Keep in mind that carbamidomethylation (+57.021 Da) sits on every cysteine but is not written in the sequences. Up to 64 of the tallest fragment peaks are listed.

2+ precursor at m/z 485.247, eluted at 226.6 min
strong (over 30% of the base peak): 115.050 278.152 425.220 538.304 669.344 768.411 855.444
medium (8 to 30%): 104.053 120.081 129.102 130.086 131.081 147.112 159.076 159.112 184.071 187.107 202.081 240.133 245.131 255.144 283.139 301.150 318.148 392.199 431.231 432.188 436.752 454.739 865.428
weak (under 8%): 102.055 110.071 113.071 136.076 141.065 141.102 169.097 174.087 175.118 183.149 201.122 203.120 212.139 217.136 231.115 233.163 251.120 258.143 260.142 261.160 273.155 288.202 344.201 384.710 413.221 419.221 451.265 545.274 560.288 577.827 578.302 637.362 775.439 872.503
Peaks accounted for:
  147.11 y1
  278.15 y2
  425.22 y3
  538.30 y4
  669.34 y5
  768.41 y6
  384.71 y6++
  855.44 y7
  115.05 b1
  202.08 b2
  301.15 b3
  432.19 b4
  545.27 b5
  129.10 y1-H2O
  130.09 y1-NH3
  260.14 y2-H2O
  419.22 y7-H2O++
  184.07 b2-H2O
  283.14 b3-H2O
  174.09 a2
  273.16 a3
  159.11 int. SV-CO
  169.10 int. SV-H2O
  187.11 int. SV
  203.12 int. VM-CO
  217.14 int. ML-CO
  231.12 int. VM
  233.16 int. LF-CO
  245.13 int. ML
  261.16 int. LF
  318.15 int. SVM
  344.20 int. VML
  392.20 int. MLF
  431.23 int. SVML
  104.05 imm. M
  120.08 imm. F
Candidates, best first:
* [Carbamyl]-ASVMLFMK, 99%
Chemical formula: C43H72N10O11S2 | Share of listed intensity explained: 80% | Species: Homo sapiens

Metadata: The origin of the sample is Homo sapiens. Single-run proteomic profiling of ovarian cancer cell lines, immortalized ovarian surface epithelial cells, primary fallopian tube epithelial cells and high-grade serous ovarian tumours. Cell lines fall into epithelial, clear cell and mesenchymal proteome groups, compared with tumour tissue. The proteins underwent trypsin digestion. Precursor fragmentation: HCD.